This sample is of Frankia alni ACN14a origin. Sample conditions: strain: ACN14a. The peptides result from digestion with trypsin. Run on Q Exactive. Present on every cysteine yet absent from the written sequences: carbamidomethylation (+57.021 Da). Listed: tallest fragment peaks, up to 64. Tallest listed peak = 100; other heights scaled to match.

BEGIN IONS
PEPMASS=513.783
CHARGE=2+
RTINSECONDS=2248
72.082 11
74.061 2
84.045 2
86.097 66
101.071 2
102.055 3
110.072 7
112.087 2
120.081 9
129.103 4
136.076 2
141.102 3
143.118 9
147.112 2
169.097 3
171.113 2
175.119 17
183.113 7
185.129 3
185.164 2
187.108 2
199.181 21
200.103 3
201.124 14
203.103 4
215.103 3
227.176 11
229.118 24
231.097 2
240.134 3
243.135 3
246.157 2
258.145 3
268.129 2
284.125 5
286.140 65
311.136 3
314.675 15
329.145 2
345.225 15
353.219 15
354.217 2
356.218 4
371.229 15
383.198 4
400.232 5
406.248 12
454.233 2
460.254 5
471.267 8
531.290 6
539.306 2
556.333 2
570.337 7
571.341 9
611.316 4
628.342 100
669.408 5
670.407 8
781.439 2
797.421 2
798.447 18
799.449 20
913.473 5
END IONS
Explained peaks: 175.119 = y1; 246.157 = y2; 345.225 = y3; 460.254 = y4; 531.290 = y5; 628.342 = y6; 314.675 = y6²⁺; 798.447 = y8; 913.473 = y9; 229.118 = b2; 286.140 = b3; 611.316 = y6-NH3; 268.129 = b3-H2O; 201.124 = a2; 258.145 = a3; 141.102 = int. PA-CO; 143.118 = int. GL-CO; 169.097 = int. PA; 171.113 = int. GL; 187.108 = int. DV-CO; 215.103 = int. DV; 284.125 = int. PAD; 454.233 = int. PADVA; 72.082 = Imm-V; 86.097 = Imm-L/I; 112.087 = Imm-R-NH3
Best match: LDGLPADVAR
ID confidence: very high
Mods: none
Cleavages seen: 9 of 9
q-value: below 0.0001
Protein: Precorrin-8X methylmutase (Precorrin isomerase) (cobH, Q0RNA8)
Observed mass: 1025.551 Da
Residues whose order the peaks leave open: none
Probably co-isolated: LLEVVAPQR [z=2] - 227.176 = b2; 356.218 = b3; 400.232 = y3; 471.267 = y4; 570.337 = y5; 669.408 = y6